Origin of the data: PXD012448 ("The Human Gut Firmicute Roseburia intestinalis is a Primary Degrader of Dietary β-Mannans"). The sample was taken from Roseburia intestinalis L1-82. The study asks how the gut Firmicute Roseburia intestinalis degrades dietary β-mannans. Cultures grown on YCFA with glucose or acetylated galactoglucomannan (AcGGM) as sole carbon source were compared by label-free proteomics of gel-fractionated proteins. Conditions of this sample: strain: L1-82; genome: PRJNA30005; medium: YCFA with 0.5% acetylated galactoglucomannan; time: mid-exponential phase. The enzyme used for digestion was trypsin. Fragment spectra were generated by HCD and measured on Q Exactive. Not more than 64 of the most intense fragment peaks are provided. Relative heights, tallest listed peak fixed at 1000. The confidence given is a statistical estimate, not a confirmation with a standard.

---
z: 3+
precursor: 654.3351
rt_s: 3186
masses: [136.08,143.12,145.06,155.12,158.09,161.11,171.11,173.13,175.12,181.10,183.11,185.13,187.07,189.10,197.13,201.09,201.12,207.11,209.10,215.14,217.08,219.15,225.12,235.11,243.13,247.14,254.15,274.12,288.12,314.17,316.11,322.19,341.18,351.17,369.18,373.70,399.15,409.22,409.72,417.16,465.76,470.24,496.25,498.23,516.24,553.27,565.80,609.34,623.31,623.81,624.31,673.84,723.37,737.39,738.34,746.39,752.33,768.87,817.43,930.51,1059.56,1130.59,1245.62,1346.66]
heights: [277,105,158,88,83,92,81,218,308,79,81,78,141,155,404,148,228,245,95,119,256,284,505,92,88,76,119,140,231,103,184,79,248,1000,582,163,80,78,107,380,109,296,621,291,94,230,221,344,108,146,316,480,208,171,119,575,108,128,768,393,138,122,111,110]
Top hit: (pyro)-QLGSFVTDAEIAHIGTYR
P(correct): 99%
Alternatives: n/a
Modified residues: cyclisation to pyroglutamate on the N-terminus; Molecular formula: C88H133N23O28; Theoretical neutral mass: 1959.9690 Da; Mass error: +7.4 ppm; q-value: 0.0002; Source protein: Pyridoxal 5'-phosphate synthase subunit PdxT (pdxT, C7GBJ8); Position in protein: 154-171; Taxon: Roseburia intestinalis; Neutral mass: 1959.983 Da
Matched peaks: 136.08 (imm. Y) | 143.12 (int(LG-28)) | 145.06 (int(GS)) | 158.09 (y1-17) | 171.11 (int(LG)) | 173.13 (int(VT-28)) | 175.12 (y1) | 183.11 (int(VT-18)) | 185.13 (int(IA)) | 187.07 (int(DA)) | 197.13 (a2) | 201.09 (int(AE)) | 201.12 (int(VT)) | 207.11 (b2-18) | 209.10 (int(AH)) | 215.14 (int(EI-28)) | 217.08 (int(TD)) | 219.15 (int(FV-28)) | 225.12 (b2) | 235.11 (int(SF)) | 243.13 (int(EI)) | 247.14 (int(FV)) | 254.15 (a3) | 288.12 (int(TDA)) | 314.17 (int(AEI)) | 316.11 (int(DAE)) | 322.19 (int(IAH)) | 341.18 (a4) | 351.17 (b4-18) | 369.18 (b4) | 373.70 (y6^2+) | 409.22 (y7^2+) | 417.16 (int(TDAE)) | 465.76 (y8^2+) | 496.25 (y4) | 498.23 (b5-18) | 516.24 (b5) | 565.80 (y10^2+) | 609.34 (y5) | 623.31 (y11^2+) | 623.81 (y11^2+ 13C) | 673.84 (y12^2+) | 723.37 (y13^2+) | 746.39 (y6) | 817.43 (y7) | 930.51 (y8) | 1059.56 (y9) | 1130.59 (y10) | 1245.62 (y11) | 1346.66 (y12)